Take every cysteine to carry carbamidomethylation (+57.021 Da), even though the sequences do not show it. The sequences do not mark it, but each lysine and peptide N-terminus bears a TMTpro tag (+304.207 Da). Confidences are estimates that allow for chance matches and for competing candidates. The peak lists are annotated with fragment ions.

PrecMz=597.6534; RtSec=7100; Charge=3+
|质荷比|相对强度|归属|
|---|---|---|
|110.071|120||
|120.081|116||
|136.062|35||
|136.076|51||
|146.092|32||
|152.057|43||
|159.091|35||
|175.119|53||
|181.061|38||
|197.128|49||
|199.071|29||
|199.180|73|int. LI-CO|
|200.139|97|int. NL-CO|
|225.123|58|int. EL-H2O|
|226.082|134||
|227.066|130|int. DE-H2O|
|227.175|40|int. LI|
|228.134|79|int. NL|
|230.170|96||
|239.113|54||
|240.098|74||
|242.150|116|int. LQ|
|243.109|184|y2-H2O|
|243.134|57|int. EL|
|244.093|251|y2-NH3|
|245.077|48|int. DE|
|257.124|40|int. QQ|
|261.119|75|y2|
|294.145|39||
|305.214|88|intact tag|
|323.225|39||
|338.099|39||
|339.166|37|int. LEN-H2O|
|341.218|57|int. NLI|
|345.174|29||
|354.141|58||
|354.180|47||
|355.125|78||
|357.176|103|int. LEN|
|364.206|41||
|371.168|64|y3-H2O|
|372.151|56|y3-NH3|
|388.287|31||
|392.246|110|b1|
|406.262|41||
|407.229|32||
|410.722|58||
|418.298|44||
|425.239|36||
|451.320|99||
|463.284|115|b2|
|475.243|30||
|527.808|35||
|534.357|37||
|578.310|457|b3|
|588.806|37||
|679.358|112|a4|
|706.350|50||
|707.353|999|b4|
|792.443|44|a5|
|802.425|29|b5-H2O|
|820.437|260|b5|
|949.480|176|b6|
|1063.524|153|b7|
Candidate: SADELENLILQQN
Est. probability: 99%
Molecular formula: C70[13C]7H128N18[15N]2O28
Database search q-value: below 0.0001
Observed mass: 1789.938 Da

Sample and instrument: Species sampled: Homo sapiens. For digestion, trypsin was used. Setup: Orbitrap Exploris 480, HCD.